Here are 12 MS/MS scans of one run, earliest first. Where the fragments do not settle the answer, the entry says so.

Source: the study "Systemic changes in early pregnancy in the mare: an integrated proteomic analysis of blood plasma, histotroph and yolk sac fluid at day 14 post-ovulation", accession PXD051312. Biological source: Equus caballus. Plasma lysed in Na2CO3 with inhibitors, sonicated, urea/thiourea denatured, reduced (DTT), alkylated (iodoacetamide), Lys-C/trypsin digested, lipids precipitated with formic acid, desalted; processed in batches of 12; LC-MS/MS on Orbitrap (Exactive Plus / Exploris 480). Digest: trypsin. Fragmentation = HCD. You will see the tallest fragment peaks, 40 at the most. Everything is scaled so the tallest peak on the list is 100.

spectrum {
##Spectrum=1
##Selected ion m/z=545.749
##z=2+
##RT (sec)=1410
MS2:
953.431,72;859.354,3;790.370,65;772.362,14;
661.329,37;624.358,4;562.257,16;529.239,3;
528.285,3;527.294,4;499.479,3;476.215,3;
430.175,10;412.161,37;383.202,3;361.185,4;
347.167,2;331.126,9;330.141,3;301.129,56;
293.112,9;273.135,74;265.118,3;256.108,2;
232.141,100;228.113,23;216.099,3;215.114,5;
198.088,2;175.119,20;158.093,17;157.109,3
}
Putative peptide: ADGGSERADGR
P(correct): 90%
Next best: none
Matched intensity: 29%
Residues the ladder does not order: A1-A8
Annotated peaks: 175.119 [y1] | 232.141 [y2] | 347.167 [y3] | 859.354 [b9] | 157.109 [y1-H2O] | 158.093 [y1-NH3] | 215.114 [y2-NH3] | 330.141 [y3-NH3] | 772.362 [y7-H2O] | 216.099 [a3] | 331.126 [internal GGSE]

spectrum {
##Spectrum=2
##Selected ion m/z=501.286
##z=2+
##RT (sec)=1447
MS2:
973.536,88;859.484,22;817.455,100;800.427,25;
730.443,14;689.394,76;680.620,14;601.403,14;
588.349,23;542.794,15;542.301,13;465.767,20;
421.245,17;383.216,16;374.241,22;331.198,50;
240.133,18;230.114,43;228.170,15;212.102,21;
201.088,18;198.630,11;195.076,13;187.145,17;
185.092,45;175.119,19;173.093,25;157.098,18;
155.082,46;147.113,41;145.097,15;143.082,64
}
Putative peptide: AAEEVKNLK
P(correct): 99%
Next best: none
Matched intensity: 22%
Residues the ladder does not order: V5-K6, N7-L8
Annotated peaks: 147.113 [y1] | 374.241 [y3] | 601.403 [y5] | 730.443 [y6] | 859.484 [y7] | 465.767 [y8++] | 143.082 [b2] | 421.245 [y7-H2O++]

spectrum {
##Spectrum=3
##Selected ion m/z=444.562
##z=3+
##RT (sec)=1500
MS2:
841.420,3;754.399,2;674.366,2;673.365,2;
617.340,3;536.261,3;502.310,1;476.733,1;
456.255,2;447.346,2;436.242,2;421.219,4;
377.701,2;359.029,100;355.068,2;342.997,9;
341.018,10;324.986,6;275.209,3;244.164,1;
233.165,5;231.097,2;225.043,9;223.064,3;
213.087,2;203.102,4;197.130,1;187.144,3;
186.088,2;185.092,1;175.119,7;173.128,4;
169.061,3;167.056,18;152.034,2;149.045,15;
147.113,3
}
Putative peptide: FLTESHDRQAK
P(correct): 90%
Next best: none
Matched intensity: 11%
Residues the ladder does not order: F1-L2, T3-E4, R8-A10
Annotated peaks: 147.113 [y1] | 502.310 [y4] | 617.340 [y5] | 754.399 [y6] | 377.701 [y6++] | 841.420 [y7] | 421.219 [y7++] | 536.261 [y9++] | 476.733 [y8-H2O++] | 233.165 [a2]

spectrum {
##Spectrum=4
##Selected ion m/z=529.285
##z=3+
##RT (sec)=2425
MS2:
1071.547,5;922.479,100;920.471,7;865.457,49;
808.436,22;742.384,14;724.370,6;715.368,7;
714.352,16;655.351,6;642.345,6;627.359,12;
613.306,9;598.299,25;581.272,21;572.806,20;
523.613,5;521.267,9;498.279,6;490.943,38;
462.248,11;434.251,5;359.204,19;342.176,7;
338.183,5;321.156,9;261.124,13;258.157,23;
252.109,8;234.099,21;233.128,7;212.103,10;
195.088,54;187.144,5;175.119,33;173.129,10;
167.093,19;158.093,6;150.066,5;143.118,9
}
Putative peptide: DGIRGGVSITDRPSR
P(correct): 90%
Next best: none
Matched intensity: 35%
Residues the ladder does not order: G2-R4, G5-V7, I9-D11, P13-S14
Annotated peaks: 175.119 [y1] | 359.204 [y3] | 258.157 [y4++] | 572.806 [y11++] | 490.943 [y14+++] | 655.351 [b7] | 742.384 [b8] | 1071.547 [b11] | 158.093 [y1-NH3] | 342.176 [y3-NH3] | 498.279 [y4-NH3] | 613.306 [y5-NH3] | 714.352 [y6-NH3] | 642.345 [y12-NH3++] | 724.370 [b8-H2O] | 627.359 [a7] | 523.613 [parent-NH3+++]
Probably mixed in: HGGPLPYYR (2+, m/z 530.27): 195.088 [b2] | 252.109 [b3] | 338.183 [y2] | 462.248 [b5] | 598.299 [y4] | 808.436 [y6] | 865.457 [y7] | 922.479 [y8]

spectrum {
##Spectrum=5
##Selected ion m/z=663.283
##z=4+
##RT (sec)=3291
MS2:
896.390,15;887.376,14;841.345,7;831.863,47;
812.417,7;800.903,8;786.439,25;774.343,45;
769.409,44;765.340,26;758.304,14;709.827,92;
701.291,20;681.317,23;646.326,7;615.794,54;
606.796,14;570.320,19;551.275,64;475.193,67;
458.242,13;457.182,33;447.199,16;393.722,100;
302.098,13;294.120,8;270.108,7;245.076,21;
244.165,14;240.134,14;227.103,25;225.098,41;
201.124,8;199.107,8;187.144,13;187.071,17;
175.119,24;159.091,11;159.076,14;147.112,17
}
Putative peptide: HSSYPEGTEDEGMEGEEPGPFRGR
P(correct): 99%
Next best: none
Matched intensity: 88%
Residues the ladder does not order: H1-S2, S3-Y4, P5-E6, G15-E16, P18-G23
Annotated peaks: 175.119 [y1] | 786.439 [y7] | 393.722 [y7++] | 458.242 [y8++] | 551.275 [y10++] | 615.794 [y11++] | 681.317 [y12++] | 709.827 [y13++] | 774.343 [y14++] | 831.863 [y15++] | 896.390 [y16++] | 225.098 [b2] | 475.193 [b4] | 701.291 [b6] | 758.304 [b7] | 769.409 [y7-NH3] | 606.796 [y11-H2O++] | 765.340 [y14-H2O++] | 887.376 [y16-H2O++] | 294.120 [b3-H2O] | 457.182 [b4-H2O] | 841.345 [b8-H2O] | 447.199 [a4] | 159.076 [internal GT] | 187.071 [internal EG] | 199.107 [internal PE-CO] | 227.103 [internal PE] | 245.076 [internal ED] | 302.098 [internal DEG]

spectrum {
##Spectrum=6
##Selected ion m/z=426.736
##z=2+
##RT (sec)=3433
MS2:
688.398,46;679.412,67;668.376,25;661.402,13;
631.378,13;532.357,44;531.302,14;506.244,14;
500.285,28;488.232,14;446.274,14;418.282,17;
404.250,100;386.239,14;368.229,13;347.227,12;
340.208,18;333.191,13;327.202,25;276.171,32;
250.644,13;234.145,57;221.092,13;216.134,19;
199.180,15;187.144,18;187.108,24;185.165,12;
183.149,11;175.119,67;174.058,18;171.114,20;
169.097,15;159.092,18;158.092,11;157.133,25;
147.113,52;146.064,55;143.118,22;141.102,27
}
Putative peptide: [Acetyl]-MFKGLSK
P(correct): 99%
Next best: none
Matched intensity: 53%
Residues the ladder does not order: F2-K3
Annotated peaks: 147.113 [y1] | 234.145 [y2] | 347.227 [y3] | 404.250 [y4] | 679.412 [y6] | 340.208 [y6++] | 174.058 [b1] | 506.244 [b4] | 216.134 [y2-H2O] | 386.239 [y4-H2O] | 661.402 [y6-H2O] | 488.232 [b4-H2O] | 146.064 [a1] | 143.118 [internal GL-CO] | 171.114 [internal GL] | 276.171 [internal FK] | 333.191 [internal FKG] | 446.274 [internal FKGL]

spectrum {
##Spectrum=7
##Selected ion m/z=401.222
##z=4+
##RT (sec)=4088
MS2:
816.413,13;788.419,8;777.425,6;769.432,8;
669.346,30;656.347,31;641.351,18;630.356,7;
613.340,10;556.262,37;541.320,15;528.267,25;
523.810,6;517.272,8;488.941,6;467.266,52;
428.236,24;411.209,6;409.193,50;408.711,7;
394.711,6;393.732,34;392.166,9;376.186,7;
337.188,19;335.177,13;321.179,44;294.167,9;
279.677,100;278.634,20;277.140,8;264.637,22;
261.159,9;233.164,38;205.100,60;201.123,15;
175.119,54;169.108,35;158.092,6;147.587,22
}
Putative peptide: HRDFLFIDINRR
P(correct): 99%
Next best: none
Matched intensity: 82%
Residues the ladder does not order: I9-R11
Annotated peaks: 175.119 [y1] | 279.677 [y4++] | 337.188 [y5++] | 393.732 [y6++] | 467.266 [y7++] | 523.810 [y8++] | 488.941 [y11+++] | 294.167 [b2] | 147.587 [b2++] | 409.193 [b3] | 205.100 [b3++] | 556.262 [b4] | 278.634 [b4++] | 669.346 [b5] | 335.177 [b5++] | 816.413 [b6] | 408.711 [b6++] | 158.092 [y1-NH3] | 428.236 [y3-NH3] | 541.320 [y4-NH3] | 656.347 [y5-NH3] | 769.432 [y6-NH3] | 277.140 [b2-NH3] | 392.166 [b3-NH3] | 528.267 [a4] | 641.351 [a5] | 788.419 [a6] | 233.164 [internal FL-CO] | 261.159 [internal FL] | 376.186 [internal DFL]

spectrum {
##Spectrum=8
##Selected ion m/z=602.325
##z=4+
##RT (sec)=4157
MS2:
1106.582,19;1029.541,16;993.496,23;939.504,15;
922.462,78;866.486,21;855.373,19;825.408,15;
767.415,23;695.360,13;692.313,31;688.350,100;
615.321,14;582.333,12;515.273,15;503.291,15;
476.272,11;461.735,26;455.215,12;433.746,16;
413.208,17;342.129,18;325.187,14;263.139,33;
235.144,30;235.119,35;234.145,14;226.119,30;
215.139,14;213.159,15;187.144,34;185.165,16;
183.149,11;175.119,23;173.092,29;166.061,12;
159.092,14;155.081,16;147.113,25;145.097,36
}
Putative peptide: AGPGDTLPGDGALRPAVAVARMSAR
P(correct): 60%
Next best: none
Annotated peaks: 175.119 [y1] | 226.119 [b3] | 688.350 [b15++]

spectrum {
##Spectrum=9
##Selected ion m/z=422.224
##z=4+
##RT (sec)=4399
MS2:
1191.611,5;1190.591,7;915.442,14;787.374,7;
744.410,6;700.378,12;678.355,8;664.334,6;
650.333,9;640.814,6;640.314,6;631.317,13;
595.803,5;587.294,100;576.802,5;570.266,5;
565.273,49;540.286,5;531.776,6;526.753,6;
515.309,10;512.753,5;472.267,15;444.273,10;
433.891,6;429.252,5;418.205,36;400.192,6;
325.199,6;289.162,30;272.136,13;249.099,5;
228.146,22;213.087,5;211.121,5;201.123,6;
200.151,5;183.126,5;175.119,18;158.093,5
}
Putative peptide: FKLREQMEQHLNL
P(correct): 90%
Next best: none
Matched intensity: 27%
Residues the ladder does not order: F1-E8, L11-L13
Annotated peaks: 531.776 [b8++] | 1190.591 [b9] | 595.803 [b9++] | 664.334 [b10++] | 640.314 [y10-H2O++] | 640.814 [y10-NH3++] | 587.294 [b9-NH3++]
Probably mixed in: RAPFDLFENR (3+, m/z 422.22): 175.119 [y1] | 228.146 [b2] | 289.162 [y2] | 325.199 [b3] | 418.205 [y3] | 472.267 [b4] | 565.273 [y4] | 678.355 [y5] | 700.378 [b6]

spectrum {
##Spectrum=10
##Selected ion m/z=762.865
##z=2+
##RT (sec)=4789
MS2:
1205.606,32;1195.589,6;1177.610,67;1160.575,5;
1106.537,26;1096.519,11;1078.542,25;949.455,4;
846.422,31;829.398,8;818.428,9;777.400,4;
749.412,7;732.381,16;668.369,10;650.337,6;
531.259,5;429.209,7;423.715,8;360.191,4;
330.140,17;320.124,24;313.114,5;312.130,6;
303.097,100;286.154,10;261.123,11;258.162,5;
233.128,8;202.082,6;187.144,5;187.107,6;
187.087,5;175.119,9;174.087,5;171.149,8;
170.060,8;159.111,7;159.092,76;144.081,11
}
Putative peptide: NSQVFRNPYVWD
P(correct): 99%
Next best: none
Matched intensity: 69%
Residues the ladder does not order: N1-S2, P8-Y9, W11-D12
Annotated peaks: 320.124 [y2] | 949.455 [y7] | 1096.519 [y8] | 1195.589 [y9] | 202.082 [b2] | 330.140 [b3] | 429.209 [b4] | 732.381 [b6] | 846.422 [b7] | 423.715 [b7++] | 1106.537 [b9] | 1205.606 [b10] | 312.130 [b3-H2O] | 313.114 [b3-NH3] | 829.398 [b7-NH3] | 174.087 [a2] | 818.428 [a7] | 1078.542 [a9] | 1177.610 [a10] | 233.128 [internal PY-CO] | 258.162 [internal VW-CO] | 261.123 [internal PY] | 286.154 [internal VW] | 360.191 [internal PYV] | 159.092 [imm(W)]

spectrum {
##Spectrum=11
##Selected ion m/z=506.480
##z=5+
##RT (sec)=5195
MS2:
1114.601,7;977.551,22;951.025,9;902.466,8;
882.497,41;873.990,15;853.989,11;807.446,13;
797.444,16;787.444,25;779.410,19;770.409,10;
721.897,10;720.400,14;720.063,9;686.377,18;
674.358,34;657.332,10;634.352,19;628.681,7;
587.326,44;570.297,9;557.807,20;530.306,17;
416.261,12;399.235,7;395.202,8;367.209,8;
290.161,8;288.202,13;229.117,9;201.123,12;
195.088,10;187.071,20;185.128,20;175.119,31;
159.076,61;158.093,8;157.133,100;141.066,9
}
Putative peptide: ALDASGLHGLTALRHLDLSGNQLR
P(correct): 99%
Next best: none
Matched intensity: 82%
Residues the ladder does not order: A1-L2, D3-A4, S5-L7, T11-L16
Annotated peaks: 175.119 [y1] | 288.202 [y2] | 416.261 [y3] | 530.306 [y4] | 587.326 [y5] | 674.358 [y6] | 787.444 [y7] | 902.466 [y8] | 797.444 [y14++] | 853.989 [y15++] | 882.497 [y16++] | 951.025 [y17++] | 634.352 [y17+++] | 720.063 [y20+++] | 185.128 [b2] | 158.093 [y1-NH3] | 399.235 [y3-NH3] | 570.297 [y5-NH3] | 657.332 [y6-NH3] | 770.409 [y7-NH3] | 873.990 [y16-NH3++] | 157.133 [a2] | 141.066 [internal AS-H2O] | 159.076 [internal AS] | 187.071 [internal DA] | 195.088 [internal HG] | 201.123 [internal LS] | 229.117 [internal LD] | 395.202 [internal SGLH] | 720.400 [y20+++ isotope]

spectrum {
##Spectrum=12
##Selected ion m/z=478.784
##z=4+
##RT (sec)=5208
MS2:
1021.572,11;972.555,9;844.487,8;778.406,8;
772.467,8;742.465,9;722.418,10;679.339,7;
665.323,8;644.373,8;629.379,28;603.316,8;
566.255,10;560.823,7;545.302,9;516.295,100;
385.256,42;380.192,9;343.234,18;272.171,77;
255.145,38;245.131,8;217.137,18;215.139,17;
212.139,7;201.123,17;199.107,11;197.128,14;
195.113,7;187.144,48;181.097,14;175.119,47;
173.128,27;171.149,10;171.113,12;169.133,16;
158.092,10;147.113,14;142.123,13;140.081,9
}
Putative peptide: KLEMTKIQPTLLMIPR
P(correct): 99%
Next best: none
Matched intensity: 71%
Residues the ladder does not order: K1-T5, K6-I7, P9-T10
Annotated peaks: 175.119 [y1] | 272.171 [y2] | 385.256 [y3] | 516.295 [y4] | 629.379 [y5] | 742.465 [y6] | 603.316 [b5] | 844.487 [b7] | 972.555 [b8] | 158.092 [y1-NH3] | 255.145 [y2-NH3] | 343.234 [a3] | 171.113 [internal PT-CO] | 181.097 [internal PT-H2O] | 187.144 [internal TL-CO] | 197.128 [internal TL-H2O] | 199.107 [internal PT] | 215.139 [internal TL] | 217.137 [internal LM-CO] | 245.131 [internal LM]